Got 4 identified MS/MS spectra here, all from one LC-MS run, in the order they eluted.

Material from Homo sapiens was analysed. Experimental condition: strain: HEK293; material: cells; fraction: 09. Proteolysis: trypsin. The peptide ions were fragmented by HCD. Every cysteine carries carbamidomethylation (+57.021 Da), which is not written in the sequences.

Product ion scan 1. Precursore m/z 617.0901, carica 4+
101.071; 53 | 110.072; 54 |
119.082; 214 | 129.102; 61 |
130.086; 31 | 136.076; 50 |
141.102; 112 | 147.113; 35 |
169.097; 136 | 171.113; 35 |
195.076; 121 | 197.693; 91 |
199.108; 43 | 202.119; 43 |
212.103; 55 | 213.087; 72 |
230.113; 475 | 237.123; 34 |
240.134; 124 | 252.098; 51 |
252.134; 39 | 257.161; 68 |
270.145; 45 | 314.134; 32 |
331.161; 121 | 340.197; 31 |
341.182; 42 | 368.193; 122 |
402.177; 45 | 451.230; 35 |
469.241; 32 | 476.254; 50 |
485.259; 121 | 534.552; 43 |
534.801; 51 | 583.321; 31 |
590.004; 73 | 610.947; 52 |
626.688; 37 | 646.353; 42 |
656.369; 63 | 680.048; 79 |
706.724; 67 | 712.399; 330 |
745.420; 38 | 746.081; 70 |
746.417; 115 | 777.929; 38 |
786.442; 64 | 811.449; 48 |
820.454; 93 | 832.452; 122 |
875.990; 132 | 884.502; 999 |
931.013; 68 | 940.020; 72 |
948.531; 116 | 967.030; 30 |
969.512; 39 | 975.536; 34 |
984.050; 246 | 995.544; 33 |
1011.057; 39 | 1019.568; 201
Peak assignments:
m/z 147.113: y1
m/z 583.321: y5
m/z 786.442: y14^2
m/z 884.502: y16^2
m/z 590.004: y16^3
m/z 948.531: y17^2
m/z 984.050: y18^2
m/z 656.369: y18^3
m/z 1019.568: y19^2
m/z 680.048: y19^3
m/z 712.399: y20^3
m/z 534.552: y20^4
m/z 746.081: y21^3
m/z 230.113: b2
m/z 331.161: b3
m/z 129.102: y1-H2O
m/z 130.086: y1-NH3
m/z 257.161: y2-H2O
m/z 469.241: y4-NH3
m/z 777.929: y14-NH3^2
m/z 875.990: y16-NH3^2
m/z 940.020: y17-NH3^2
m/z 975.536: y18-NH3^2
m/z 1011.057: y19-NH3^2
m/z 212.103: b2-H2O
m/z 213.087: b2-NH3
m/z 314.134: b3-NH3
m/z 202.119: a2
m/z 141.102: internal PA-CO
m/z 169.097: internal PA
m/z 171.113: internal TP-CO
m/z 199.108: internal TP
m/z 240.134: internal PAA
m/z 252.134: internal TPA-H2O
m/z 270.145: internal TPA
m/z 341.182: internal TPAA
m/z 368.193: internal PAAQ
m/z 101.071: immonium Q
m/z 534.801: y20^4 isotope
m/z 746.417: y21^3 isotope
Possible identities: {"TQTPAAQPVPRPVSQARPPPNQK": "90%"}
Calculated monoisotopic mass: 2464.3299 Da | Organism: Homo sapiens

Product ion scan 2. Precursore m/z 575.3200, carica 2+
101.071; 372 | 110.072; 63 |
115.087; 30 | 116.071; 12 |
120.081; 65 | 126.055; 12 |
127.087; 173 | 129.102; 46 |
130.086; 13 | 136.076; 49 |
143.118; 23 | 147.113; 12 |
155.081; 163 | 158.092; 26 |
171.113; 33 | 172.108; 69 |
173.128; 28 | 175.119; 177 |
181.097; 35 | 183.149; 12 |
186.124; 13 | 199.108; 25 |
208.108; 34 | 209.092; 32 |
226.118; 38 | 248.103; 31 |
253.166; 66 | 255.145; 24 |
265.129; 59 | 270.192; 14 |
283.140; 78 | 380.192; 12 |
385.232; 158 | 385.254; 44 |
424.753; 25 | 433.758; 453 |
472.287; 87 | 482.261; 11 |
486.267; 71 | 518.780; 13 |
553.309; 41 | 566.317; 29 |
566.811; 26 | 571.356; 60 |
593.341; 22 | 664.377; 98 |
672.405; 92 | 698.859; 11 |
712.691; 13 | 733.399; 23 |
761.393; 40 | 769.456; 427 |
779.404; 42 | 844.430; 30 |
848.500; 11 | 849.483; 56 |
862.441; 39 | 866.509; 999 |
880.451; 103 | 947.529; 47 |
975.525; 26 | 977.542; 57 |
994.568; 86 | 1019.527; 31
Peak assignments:
m/z 175.119: y1
m/z 385.254: y3
m/z 472.287: y4
m/z 571.356: y5
m/z 672.405: y6
m/z 769.456: y7
m/z 385.232: y7^2
m/z 866.509: y8
m/z 433.758: y8^2
m/z 994.568: y9
m/z 155.081: b2
m/z 283.140: b3
m/z 380.192: b4
m/z 158.092: y1-NH3
m/z 270.192: y2-H2O
m/z 848.500: y8-H2O
m/z 849.483: y8-NH3
m/z 424.753: y8-H2O^2
m/z 977.542: y9-NH3
m/z 265.129: b3-H2O
m/z 127.087: a2
m/z 255.145: a3
m/z 171.113: internal PT-CO
m/z 181.097: internal PT-H2O
m/z 199.108: internal PT
m/z 226.118: internal PQ
m/z 482.261: internal PPTVS
m/z 101.071: immonium Q
Possible identities: {"GPQPPTVSPIR as its M+1 isotope": "90%"}
Calculated monoisotopic mass: 1147.6350 Da | Organism: Homo sapiens

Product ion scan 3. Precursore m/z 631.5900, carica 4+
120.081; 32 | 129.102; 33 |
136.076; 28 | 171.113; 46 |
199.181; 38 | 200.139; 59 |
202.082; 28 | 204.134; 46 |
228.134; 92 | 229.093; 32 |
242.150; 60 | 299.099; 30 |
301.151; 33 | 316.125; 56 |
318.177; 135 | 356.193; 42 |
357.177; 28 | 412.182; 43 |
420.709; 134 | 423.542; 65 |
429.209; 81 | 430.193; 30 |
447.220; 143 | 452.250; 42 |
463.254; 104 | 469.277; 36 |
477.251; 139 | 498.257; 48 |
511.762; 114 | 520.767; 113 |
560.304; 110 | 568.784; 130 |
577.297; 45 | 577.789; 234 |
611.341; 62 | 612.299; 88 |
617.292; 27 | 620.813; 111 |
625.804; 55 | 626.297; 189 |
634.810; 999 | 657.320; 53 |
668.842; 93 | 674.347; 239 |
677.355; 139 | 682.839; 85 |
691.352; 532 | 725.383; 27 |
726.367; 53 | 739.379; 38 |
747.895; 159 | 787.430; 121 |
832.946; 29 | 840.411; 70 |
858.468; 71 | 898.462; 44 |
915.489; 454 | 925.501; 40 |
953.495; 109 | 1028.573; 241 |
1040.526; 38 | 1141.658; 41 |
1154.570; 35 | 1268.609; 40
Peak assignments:
m/z 204.134: y2
m/z 318.177: y3
m/z 447.220: y4
m/z 560.304: y5
m/z 674.347: y6
m/z 787.430: y7
m/z 858.468: y8
m/z 915.489: y9
m/z 1028.573: y10
m/z 1141.658: y11
m/z 498.257: b4
m/z 611.341: b5
m/z 726.367: b6
m/z 840.411: b7
m/z 420.709: b7^2
m/z 953.495: b8
m/z 477.251: b8^2
m/z 1040.526: b9
m/z 520.767: b9^2
m/z 1154.570: b10
m/z 577.789: b10^2
m/z 1268.609: b11
m/z 634.810: b11^2
m/z 423.542: b11^3
m/z 691.352: b12^2
m/z 747.895: b13^2
m/z 832.946: b15^2
m/z 129.102: y1-H2O
m/z 301.151: y3-NH3
m/z 429.209: y4-H2O
m/z 430.193: y4-NH3
m/z 657.320: y6-NH3
m/z 898.462: y9-NH3
m/z 511.762: b9-H2O^2
m/z 568.784: b10-H2O^2
m/z 625.804: b11-H2O^2
m/z 626.297: b11-NH3^2
m/z 682.839: b12-NH3^2
m/z 739.379: b13-NH3^2
m/z 925.501: a8
m/z 171.113: internal IG
m/z 200.139: internal NI-CO
m/z 202.082: internal SN
m/z 228.134: internal NI
m/z 229.093: internal NN
m/z 242.150: internal IGA
m/z 316.125: internal SNN
m/z 356.193: internal GAIN
m/z 357.177: internal NIE
m/z 120.081: immonium F
Possible identities: {"FRGHLDNISNNLLIGAINIENGK as its M+1 isotope": "90%"}
Calculated monoisotopic mass: 2521.3401 Da | Organism: Homo sapiens

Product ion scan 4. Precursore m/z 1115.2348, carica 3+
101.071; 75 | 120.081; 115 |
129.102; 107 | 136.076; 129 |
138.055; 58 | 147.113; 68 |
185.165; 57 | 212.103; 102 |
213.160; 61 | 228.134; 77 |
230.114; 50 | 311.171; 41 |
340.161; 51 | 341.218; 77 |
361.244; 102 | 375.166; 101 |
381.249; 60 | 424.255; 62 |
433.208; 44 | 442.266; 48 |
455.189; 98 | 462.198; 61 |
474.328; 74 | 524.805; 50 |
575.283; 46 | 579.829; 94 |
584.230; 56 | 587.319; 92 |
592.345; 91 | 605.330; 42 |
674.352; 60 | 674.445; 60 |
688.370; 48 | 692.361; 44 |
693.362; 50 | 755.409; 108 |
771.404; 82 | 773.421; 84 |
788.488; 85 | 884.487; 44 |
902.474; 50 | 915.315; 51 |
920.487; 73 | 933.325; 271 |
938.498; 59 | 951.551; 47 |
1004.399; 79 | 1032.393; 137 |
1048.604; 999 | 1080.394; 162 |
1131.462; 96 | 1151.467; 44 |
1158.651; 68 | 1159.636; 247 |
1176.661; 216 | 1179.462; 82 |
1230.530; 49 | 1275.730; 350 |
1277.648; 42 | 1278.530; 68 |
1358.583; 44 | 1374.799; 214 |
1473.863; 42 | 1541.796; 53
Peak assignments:
m/z 147.113: y1
m/z 361.244: y3
m/z 474.328: y4
m/z 674.445: y6
m/z 788.488: y7
m/z 951.551: y8
m/z 1048.604: y9
m/z 524.805: y9^2
m/z 1176.661: y10
m/z 1275.730: y11
m/z 1374.799: y12
m/z 1473.863: y13
m/z 213.160: b2
m/z 341.218: b3
m/z 442.266: b4
m/z 605.330: b5
m/z 692.361: b6
m/z 938.498: b8
m/z 1277.648: b11
m/z 129.102: y1-H2O
m/z 1158.651: y10-H2O
m/z 1159.636: y10-NH3
m/z 579.829: y10-H2O^2
m/z 424.255: b4-H2O
m/z 587.319: b5-H2O
m/z 674.352: b6-H2O
m/z 773.421: b7-H2O
m/z 920.487: b8-H2O
m/z 185.165: a2
m/z 212.103: internal PN
m/z 228.134: internal VQ
m/z 230.114: internal QT
m/z 340.161: internal PNQ
m/z 375.166: internal PYN
m/z 455.189: internal PNQD
m/z 462.198: internal PYNS
m/z 575.283: internal PYNSL
m/z 584.230: internal PNQDE
m/z 688.370: internal PYNSLL
m/z 101.071: immonium Q
m/z 120.081: immonium F
m/z 136.076: immonium Y
Possible identities: {"LVQTYSVFPNQDEM(ox)SDVVVQPYNSLLTLK": "99%"}
Calculated monoisotopic mass: 3342.6694 Da | Organism: Homo sapiens